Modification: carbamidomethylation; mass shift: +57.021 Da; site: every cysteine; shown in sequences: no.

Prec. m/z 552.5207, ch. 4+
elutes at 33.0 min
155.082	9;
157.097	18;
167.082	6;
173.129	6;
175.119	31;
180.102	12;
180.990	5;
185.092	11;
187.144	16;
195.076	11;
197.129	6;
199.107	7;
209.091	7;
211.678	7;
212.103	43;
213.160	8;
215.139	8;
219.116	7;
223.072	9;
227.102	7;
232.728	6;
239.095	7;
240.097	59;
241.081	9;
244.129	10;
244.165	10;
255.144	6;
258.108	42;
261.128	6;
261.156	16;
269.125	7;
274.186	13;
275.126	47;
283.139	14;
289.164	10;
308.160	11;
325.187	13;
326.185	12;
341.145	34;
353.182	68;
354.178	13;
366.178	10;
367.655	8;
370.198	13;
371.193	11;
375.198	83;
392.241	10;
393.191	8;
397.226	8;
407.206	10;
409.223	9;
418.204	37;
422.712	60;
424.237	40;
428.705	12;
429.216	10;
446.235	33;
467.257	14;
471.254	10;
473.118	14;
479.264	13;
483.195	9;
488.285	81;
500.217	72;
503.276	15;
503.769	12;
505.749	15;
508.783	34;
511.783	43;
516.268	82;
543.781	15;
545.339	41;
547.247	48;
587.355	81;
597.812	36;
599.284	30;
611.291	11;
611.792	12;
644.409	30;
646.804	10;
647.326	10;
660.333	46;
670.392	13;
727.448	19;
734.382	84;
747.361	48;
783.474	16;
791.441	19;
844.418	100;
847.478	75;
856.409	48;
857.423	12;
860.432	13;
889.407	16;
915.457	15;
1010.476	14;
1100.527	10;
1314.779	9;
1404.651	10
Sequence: HHLQPENPGPGGAAPSLEQ[Deamidated]NR
Estimated probability: 70%
Other candidates: HHLQPENPGPGGAAPSLEQN[Deamidated]R, 30%
Protein: Ribosomal RNA processing protein 1 homolog B (RRP1B, Q14684)
Position in protein: 407-427
Explained peaks (best match): y1 = 175.12 | y2 = 289.16 | y3 = 418.20 | y4 = 547.25 | y5 = 660.33 | y6 = 747.36 | y7 = 844.42 | y7++ = 422.71 | y8 = 915.46 | y11 = 1100.53 | b2 = 275.13 | b4 = 516.27 | b7 = 856.41 | b7++ = 428.71 | b9 = 1010.48 | b9++ = 505.75 | b12++ = 611.29 | b13++ = 646.80 | b3-H2O = 370.20 | internal GPG = 212.10 | internal NPG = 269.13 | internal PGGA = 283.14 | internal PEN = 341.15 | internal PGGAA = 354.18 | internal NPGP = 366.18 | b12++ 13C = 611.79

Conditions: This sample is of Homo sapiens origin. Protein digestion was performed with trypsin. Acquired with HCD fragmentation.